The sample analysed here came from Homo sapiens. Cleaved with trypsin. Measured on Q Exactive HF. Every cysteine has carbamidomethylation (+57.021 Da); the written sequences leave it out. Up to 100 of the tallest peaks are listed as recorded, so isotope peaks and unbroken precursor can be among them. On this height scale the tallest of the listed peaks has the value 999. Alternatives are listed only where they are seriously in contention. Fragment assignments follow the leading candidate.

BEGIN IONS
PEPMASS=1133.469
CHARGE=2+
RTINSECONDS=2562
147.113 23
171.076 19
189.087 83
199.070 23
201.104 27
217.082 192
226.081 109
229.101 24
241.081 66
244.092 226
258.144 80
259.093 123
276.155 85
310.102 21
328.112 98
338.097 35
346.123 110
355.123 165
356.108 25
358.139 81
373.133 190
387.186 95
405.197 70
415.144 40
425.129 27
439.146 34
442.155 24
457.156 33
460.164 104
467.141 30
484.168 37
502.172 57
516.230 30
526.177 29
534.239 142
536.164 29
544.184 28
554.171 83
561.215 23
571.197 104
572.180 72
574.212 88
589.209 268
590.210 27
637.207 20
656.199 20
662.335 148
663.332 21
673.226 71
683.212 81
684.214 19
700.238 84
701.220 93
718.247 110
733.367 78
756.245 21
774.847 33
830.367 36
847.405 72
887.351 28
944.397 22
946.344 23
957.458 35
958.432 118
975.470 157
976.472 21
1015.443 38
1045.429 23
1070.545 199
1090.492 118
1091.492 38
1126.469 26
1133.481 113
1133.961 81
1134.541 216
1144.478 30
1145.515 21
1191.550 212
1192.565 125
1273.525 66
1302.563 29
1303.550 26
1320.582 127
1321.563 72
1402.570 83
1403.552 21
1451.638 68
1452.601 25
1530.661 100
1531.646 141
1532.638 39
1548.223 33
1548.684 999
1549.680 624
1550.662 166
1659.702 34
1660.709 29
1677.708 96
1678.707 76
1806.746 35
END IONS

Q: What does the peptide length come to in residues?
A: The peptide is 19 residues long.

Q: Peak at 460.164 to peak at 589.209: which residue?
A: For a gap of 129.045, the match is glutamate (E), with residue mass 129.043.

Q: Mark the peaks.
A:
y13 1548.684
y13 iso1 1549.680
b5 589.209
int EN 244.092
y10 1191.550
b2 217.082
int EEN 373.133
int EEN-H2O 355.123
y8 975.470
y5 662.335
y4 534.239
y13-NH3 1531.646
y11 1320.582
int EE 259.093
y8-NH3 958.432
y9 1090.492
b3 346.123
b6 718.247
int EN-H2O 226.081
b5-H2O 571.197
b4 460.164
y13-H2O 1530.661
b3-H2O 328.112
y14 1677.708
y3-H2O 387.186
b6-NH3 701.220
int PMETD 574.212
y2 276.155
b6-H2O 700.238
a2 189.087
int EPM 358.139
y2-H2O 258.144
y6 733.367
y14 iso1 1678.707
b5-NH3 572.180
y7 847.405
y3 405.197
y12 1451.638
int EE-H2O 241.081
y13-NH3 iso1 1532.638
y9 iso1 1091.492
y14-H2O²⁺ 830.367
y15 1806.746
y8-H2O 957.458
y14-H2O 1659.702
y13²⁺ 774.847
y4-H2O 516.230
y11-H2O 1302.563
y14-H2O iso1 1660.709
b5 iso1 590.210
int PM-CO 201.104
y11-NH3 1303.550
int PM 229.101
b4-H2O 442.155
b2-H2O 199.070
y1 147.113
b8 946.344
a5 561.215
y8 iso1 976.472

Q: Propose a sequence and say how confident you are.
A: SEENEEPMETDQNAKEEEK
Match probability: 0.99
Competing matches: none close

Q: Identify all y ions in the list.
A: y1, y2, y3, y4, y5, y6, y7, y8, y9, y10, y11, y12, y13, y14 and y15.

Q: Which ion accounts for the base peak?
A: The m/z 1548.684 peak is y13, meaning the last 13 residues (PMETDQNAKEEEK), charge 1+.

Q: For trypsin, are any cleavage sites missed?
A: Yes, 1; the enzyme did not cut after K15.

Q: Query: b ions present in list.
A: b2, b3, b4, b5, b6 and b8.